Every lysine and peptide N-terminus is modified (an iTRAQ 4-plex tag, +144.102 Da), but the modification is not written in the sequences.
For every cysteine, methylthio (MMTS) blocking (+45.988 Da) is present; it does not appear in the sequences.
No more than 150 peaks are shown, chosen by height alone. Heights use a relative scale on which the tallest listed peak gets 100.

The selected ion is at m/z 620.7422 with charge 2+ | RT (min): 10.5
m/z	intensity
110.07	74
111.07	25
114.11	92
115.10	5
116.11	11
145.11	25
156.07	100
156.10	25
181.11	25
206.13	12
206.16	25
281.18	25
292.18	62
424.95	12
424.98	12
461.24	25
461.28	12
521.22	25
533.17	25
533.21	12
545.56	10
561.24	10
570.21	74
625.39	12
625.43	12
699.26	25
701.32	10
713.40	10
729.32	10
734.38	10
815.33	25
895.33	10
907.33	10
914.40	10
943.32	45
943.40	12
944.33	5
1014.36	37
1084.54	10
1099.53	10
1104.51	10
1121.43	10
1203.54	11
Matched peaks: 292.18 b1 +F, 570.21 b3 +CE, 699.26 b4 +E, 943.32 b6 +ED, 1014.36 b7 +A, 145.11 intact tag, 114.11 tag reporter, 115.10 tag reporter, 116.11 tag reporter, 944.33 b6+i
Best hit: FCEEEDAAH
Match probability: 98%
Elemental formula: C48[13C]3H73N12[15N]O19S2 | Calculated monoisotopic mass: 1239.4658 Da | Mass error: +3.3 ppm | Protein: Glycine cleavage system H protein (COLO4_17077, A0A1R3JEA1) | Protein positions: 157-165 | Measured neutral mass: 1239.470 Da

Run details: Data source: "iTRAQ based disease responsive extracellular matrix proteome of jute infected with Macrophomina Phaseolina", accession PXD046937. The origin of the sample is Corchorus olitorius. Conditions of this sample: run type: fraction series; material: seedling extracellular matrix; extract: CaCl2-extracted cell wall proteins; itraq mix: uninfected control (114), Macrophomina phaseolina infected 24 h (115), 48 h (116), 96 h (117); fraction: SCX fraction 2. The digesting enzyme was trypsin. Spectra were acquired on TripleTOF 6600.